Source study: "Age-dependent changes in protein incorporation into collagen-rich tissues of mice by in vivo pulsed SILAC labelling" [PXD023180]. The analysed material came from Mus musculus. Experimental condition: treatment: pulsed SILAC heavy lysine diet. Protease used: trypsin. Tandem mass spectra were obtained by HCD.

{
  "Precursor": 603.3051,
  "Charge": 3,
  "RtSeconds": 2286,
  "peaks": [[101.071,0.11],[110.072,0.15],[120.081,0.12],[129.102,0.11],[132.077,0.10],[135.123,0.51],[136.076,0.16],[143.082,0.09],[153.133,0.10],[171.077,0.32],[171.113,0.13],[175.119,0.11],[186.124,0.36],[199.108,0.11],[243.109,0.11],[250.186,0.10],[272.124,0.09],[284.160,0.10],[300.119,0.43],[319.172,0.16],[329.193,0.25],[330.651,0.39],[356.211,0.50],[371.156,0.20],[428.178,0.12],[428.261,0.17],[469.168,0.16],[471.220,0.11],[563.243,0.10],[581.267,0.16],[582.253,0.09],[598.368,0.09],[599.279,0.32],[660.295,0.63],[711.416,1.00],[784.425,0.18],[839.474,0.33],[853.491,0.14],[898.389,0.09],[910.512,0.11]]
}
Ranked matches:
#1 QGDQGIP(+15.99)GEAGAP(+15.99)GLVGPR (40%)
#2 something unlisted (60%)
Neutral mass: 1806.893 Da
Peaks accounted for:
101.07,a1
143.08,internal P(+15.99)G-28
171.08,internal P(+15.99)G
171.11,internal GI
175.12,y1
284.16,internal GIP(+15.99)
300.12,internal P(+15.99)GE
329.19,y3
356.21,y7(2+)
371.16,internal P(+15.99)GEA
428.18,internal P(+15.99)GEAG
428.26,y4
469.17,b5-17
581.27,b6-18
582.25,b6-17
598.37,y6
599.28,b6
711.42,y7
839.47,y9
898.39,b9
910.51,y10